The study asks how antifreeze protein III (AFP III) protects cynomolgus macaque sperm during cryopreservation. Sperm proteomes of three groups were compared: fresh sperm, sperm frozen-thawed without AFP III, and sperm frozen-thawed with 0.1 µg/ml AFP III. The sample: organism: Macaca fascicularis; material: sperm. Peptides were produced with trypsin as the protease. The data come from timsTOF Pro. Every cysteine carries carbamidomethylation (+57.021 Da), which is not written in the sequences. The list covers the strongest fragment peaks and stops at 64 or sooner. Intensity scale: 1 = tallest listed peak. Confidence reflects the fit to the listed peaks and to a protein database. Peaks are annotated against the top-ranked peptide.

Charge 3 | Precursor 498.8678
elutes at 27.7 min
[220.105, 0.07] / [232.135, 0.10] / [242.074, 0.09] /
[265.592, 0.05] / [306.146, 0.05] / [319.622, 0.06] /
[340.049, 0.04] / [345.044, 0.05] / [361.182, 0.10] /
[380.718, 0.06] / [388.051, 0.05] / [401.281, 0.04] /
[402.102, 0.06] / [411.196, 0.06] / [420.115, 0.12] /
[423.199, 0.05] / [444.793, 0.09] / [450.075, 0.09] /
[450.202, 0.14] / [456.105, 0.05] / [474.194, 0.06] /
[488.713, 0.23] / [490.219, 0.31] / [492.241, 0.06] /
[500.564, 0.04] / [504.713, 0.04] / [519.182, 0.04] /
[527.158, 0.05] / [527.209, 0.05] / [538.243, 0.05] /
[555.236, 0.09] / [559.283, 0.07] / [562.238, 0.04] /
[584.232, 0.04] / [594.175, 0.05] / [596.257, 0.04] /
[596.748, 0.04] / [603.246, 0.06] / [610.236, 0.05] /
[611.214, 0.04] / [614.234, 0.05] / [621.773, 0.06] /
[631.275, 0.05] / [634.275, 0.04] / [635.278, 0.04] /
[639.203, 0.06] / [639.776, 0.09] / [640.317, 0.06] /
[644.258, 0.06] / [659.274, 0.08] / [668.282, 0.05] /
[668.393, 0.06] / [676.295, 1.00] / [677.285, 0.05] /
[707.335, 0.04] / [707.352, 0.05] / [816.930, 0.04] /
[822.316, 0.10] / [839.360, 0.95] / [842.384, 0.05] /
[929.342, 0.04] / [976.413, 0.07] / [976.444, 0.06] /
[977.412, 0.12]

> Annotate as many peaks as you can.
232.135 y(2), 361.182 y(3), 490.219 y(4), 676.295 y(5), 839.360 y(6), 976.413 y(7), 488.713 y(7) 2+, 538.243 y(8) 2+, 420.115 b(4), 519.182 b(5), 659.274 y(5)-NH3, 402.102 b(4)-H2O, 319.622 b(6)-H2O 2+

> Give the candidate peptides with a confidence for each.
{"CGSDVHYWEEGR": "99%"}

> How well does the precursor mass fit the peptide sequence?
Error -11.9 ppm vs. calculated m/z 498.8737.

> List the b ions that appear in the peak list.
b4 and b5.

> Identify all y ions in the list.
y2, y3, y4, y5, y6, y7 and y8.